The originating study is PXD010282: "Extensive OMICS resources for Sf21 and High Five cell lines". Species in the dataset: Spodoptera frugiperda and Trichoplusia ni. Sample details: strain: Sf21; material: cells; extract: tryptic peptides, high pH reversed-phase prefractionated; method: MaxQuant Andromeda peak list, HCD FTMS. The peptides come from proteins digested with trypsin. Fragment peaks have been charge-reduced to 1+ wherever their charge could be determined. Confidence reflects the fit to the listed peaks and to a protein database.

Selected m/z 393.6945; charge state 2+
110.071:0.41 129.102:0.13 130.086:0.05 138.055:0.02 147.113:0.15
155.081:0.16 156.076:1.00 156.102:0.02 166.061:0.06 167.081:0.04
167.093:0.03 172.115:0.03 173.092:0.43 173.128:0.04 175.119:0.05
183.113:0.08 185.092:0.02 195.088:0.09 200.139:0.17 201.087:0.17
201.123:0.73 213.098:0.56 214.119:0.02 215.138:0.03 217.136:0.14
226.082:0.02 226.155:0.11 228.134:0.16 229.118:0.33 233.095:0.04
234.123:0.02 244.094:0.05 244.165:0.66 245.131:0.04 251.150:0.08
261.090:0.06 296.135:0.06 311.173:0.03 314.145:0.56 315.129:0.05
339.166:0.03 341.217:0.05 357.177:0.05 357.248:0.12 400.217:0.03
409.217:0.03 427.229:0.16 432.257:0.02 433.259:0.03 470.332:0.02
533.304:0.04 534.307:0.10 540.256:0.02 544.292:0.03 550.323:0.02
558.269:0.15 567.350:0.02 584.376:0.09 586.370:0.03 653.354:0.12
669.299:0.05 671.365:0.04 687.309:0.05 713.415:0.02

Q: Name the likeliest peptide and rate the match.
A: {"VEMITGH": "high"}

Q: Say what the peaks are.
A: 156.076 is y(1) | 213.098 is y(2) | 314.145 is y(3) | 427.229 is y(4) | 214.119 is y(4)^2+ | 558.269 is y(5) | 687.309 is y(6) | 229.118 is b(2) | 195.088 is y(2)-18 | 296.135 is y(3)-18 | 409.217 is y(4)-18 | 540.256 is y(5)-18 | 669.299 is y(6)-18 | 201.123 is a(2) | 215.138 is int IT | 217.136 is int MI-28 | 233.095 is int EM-28 | 245.131 is int MI | 261.090 is int EM | 110.071 is immonium H

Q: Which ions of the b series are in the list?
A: b2.